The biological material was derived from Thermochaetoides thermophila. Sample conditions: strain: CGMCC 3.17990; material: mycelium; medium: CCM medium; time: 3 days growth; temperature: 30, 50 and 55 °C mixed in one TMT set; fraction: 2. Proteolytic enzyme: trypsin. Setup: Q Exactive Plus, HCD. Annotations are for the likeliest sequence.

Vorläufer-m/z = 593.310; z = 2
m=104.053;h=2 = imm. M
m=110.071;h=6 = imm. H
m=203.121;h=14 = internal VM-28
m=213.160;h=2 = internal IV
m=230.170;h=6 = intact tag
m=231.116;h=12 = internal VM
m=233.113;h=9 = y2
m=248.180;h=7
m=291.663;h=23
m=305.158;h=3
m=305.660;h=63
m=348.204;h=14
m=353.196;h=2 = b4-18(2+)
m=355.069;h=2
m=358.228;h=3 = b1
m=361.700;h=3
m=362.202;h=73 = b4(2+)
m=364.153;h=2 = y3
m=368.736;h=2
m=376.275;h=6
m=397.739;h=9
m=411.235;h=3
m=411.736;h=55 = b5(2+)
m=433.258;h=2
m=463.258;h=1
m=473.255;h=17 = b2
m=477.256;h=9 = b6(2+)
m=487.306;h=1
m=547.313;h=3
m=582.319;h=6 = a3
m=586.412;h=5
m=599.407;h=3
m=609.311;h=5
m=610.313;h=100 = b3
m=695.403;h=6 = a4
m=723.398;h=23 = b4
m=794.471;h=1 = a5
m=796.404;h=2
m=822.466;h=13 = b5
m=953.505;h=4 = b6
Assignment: (+229.16)-QDHIVMVD [99%]
Modifications: a TMT 6/10/11-plex tag on the N-terminus | Explained intensity: 70% | Bond coverage: 6 of 7 | Protein match: Probable alpha/beta-glucosidase agdC (CTHT_0050770, G0SD45) | Residues: 355-362 | Species: Chaetomium thermophilum | Specificity: one end was not made by the enzyme